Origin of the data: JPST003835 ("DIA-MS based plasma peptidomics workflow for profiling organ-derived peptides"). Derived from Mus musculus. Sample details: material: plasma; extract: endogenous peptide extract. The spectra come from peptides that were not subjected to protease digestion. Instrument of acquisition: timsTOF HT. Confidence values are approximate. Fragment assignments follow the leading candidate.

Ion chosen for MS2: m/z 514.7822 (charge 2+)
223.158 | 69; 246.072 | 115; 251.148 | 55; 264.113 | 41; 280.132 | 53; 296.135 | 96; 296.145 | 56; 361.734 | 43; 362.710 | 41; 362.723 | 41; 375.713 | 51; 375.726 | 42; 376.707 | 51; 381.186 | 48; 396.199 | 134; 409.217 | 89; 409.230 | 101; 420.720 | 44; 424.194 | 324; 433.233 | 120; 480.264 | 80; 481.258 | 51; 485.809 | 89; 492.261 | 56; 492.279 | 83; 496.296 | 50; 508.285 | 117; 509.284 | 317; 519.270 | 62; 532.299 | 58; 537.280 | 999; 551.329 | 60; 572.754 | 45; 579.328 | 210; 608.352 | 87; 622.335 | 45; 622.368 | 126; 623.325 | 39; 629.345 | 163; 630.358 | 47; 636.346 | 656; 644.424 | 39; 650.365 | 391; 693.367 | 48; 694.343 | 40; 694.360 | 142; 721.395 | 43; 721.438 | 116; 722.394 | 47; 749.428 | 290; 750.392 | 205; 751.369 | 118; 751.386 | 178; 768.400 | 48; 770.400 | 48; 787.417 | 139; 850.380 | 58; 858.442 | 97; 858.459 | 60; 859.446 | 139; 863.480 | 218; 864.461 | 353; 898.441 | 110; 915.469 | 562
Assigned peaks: y2 = 280.132; y4 = 492.279; y5 = 629.345; y7 = 787.417; y8 = 858.442; y9 = 915.469; b6 = 537.280; b7 = 650.365; b8 = 749.428; b9 = 863.480; y8-H2O 2+ = 420.720; y9-NH3 = 898.441; b6-H2O = 519.270; a6 = 509.284; a7 = 622.368; a8 = 721.438; internal-SAH = 296.135
Best candidate: IGASAHLVNF (very strong)
Modifications: none
Theoretical neutral mass: 1027.5451 Da
Intensity explained: 45%
Observed mass: 1027.550 Da